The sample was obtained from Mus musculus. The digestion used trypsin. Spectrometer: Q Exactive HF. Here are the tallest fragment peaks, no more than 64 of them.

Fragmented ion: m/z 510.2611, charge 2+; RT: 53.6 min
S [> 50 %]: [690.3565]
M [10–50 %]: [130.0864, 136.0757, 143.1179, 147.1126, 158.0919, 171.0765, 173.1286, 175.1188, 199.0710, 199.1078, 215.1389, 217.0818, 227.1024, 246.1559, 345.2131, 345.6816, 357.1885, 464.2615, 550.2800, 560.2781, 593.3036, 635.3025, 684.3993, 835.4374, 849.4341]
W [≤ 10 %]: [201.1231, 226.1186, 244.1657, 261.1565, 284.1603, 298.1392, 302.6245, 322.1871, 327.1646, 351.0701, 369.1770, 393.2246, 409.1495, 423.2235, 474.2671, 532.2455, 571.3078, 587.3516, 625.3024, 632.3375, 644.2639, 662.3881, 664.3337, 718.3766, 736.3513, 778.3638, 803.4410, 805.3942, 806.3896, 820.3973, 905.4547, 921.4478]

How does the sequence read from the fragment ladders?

The precursor ion at m/z 510.2611 carries charge 2+, so its neutral mass is 1018.508 Da.

The y-ion series, read from the C-terminus, with a start of 19.018 (water plus a proton):
y1 175.1188: +156.1010 = R
y2 322.1871: +147.0683 = F
y3 393.2246: +71.0375 = A
y4 464.2615: +71.0369 = A
y5 593.3036: +129.0421 = E
y6 690.3565: +97.0529 = P
y7 803.4410: +113.0845 = L/I
MH+ - last y ion: 216.07 = possibly C + L/I, or D + T, or E + S (order not shown)

What the steps support is [216.07]LPEAAFR; they leave the rest open. Any L could be I.

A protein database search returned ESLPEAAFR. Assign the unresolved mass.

216.07 Da is ES, whose residues add up to 216.075.
Peptide mass: 1018.508 Da (calculated).

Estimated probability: 99%
Fragment assignments: 158.0919 [y(1)-17]; 173.1286 [internal SL-28]; 175.1188 [y(1)]; 199.0710 [b(2)-18]; 199.1078 [internal PE-28]; 201.1231 [internal SL]; 217.0818 [b(2)]; 227.1024 [internal PE]; 298.1392 [internal PEA]; 322.1871 [y(2)]; 345.6816 [y(6)(2+)]; 369.1770 [internal PEAA]; 393.2246 [y(3)]; 464.2615 [y(4)]; 593.3036 [y(5)]; 690.3565 [y(6)]; 803.4410 [y(7)]